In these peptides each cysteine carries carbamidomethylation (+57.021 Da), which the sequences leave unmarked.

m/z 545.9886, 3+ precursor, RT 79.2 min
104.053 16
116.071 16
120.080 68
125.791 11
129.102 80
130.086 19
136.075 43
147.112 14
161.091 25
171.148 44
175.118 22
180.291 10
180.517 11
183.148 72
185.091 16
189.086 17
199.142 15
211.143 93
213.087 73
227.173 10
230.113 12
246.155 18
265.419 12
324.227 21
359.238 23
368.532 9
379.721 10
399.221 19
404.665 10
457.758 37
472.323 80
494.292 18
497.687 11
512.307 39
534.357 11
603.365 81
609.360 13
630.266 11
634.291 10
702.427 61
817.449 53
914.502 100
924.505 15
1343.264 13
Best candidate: TSPILPLPDVMLLAR - 99%
Modified residues: none | Molecular formula: C75H130N18O20S | Calculated mass: 1634.9429 Da | Mass error: +0.6 ppm | Bond coverage: 12 of 14 | Source protein: Golgi-associated RAB2 interactor protein 4 (GARIN4, Q8IYT1) | Protein positions: 76-90 | Protein's organism: Homo sapiens | Neutral mass: 1634.944 Da
Matched peaks: 104.053: Imm-M; 161.091: a2; 175.118: y1; 183.148: internal-PI-CO; 185.091: internal-SP; 189.086: b2; 211.143: internal-PI; 213.087: internal-PD; 227.173: internal-IL; 246.155: y2; 324.227: internal-PIL; 359.238: y3; 399.221: b4; 457.758: y8++; 472.323: y4; 494.292: b5-H2O; 512.307: b5; 603.365: y5; 609.360: b6; 702.427: y6; 817.449: y7; 914.502: y8

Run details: The sample was sourced from Homo sapiens. The sample: material: ejaculated spermatozoa. Enzyme used for proteolysis: trypsin. Fragmentation = HCD.